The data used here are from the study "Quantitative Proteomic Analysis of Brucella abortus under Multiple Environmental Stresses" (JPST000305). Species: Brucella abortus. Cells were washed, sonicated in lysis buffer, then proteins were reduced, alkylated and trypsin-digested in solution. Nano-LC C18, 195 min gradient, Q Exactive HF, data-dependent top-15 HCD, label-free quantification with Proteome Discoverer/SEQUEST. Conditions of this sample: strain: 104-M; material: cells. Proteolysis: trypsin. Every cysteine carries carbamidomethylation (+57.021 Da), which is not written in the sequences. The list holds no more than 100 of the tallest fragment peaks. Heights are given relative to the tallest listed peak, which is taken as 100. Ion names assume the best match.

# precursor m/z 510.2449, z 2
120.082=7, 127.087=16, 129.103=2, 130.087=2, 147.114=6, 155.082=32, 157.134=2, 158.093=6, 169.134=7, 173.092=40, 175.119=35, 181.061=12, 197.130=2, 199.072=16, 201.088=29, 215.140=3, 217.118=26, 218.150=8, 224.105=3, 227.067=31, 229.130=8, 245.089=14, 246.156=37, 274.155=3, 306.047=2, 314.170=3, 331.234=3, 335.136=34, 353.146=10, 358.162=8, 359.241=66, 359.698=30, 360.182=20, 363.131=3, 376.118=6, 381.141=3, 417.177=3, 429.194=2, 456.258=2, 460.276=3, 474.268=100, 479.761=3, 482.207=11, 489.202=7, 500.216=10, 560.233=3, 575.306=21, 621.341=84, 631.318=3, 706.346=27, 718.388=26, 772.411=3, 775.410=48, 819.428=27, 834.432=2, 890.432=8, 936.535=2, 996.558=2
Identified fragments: 175.119 y1, 246.156 y2, 359.241 y3, 474.268 y4, 621.341 y5, 718.388 y6, 359.698 y6 2+, 775.410 y7, 890.432 y8, 158.093 y1-NH3, 229.130 y2-NH3, 456.258 y4-H2O, 227.067 b2-H2O, 381.141 b4-H2O, 127.087 GP-CO internal, 155.082 GP internal, 417.177 DGPF internal, 120.082 imm F
Candidates, best first: {"EDGPFDIAR": 0.99}
Molecular formula: C44H66N12O16; Precursor mass error: +3.2 ppm; Backbone bonds with an ion: 8 of 8; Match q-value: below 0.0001; Organism: Brucella abortus; Observed mass: 1018.475 Da